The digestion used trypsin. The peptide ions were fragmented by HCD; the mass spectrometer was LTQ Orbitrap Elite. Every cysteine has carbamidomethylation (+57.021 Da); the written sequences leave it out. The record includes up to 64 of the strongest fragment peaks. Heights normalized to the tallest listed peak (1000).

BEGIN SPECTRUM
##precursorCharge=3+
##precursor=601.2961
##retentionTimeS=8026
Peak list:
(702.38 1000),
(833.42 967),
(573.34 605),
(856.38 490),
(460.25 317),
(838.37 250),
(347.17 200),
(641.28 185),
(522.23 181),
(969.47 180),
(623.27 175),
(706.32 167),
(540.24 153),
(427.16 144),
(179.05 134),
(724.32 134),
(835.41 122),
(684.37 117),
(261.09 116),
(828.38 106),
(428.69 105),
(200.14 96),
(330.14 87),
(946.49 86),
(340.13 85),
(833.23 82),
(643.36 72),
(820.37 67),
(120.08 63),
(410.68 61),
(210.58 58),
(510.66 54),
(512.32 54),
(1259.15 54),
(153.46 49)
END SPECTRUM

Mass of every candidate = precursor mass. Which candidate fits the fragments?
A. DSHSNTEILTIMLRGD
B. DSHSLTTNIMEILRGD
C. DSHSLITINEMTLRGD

Answer: B
b and y ion matches: 4 for A, 13 for B and 5 for C.

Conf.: 99%
Peak labels: y3 +RGD 347.17; y4 +L 460.25; y5 +I 573.34; y6 +E 702.38; y7 +M 833.42; y8 +I 946.49; b3 +DSH 340.13; b4 +S 427.16; b5 +L 540.24; b6 +T 641.28; b8 +TN 856.38; b8 2+ 428.69; b9 +I 969.47; y3-NH3 330.14; y6-H2O 684.37; y15-NH3 2+ 835.41; b5-H2O 522.23; b6-H2O 623.27; b7-H2O 724.32; b8-H2O 838.37; a8 828.38; internal ME 261.09; internal EILR 512.32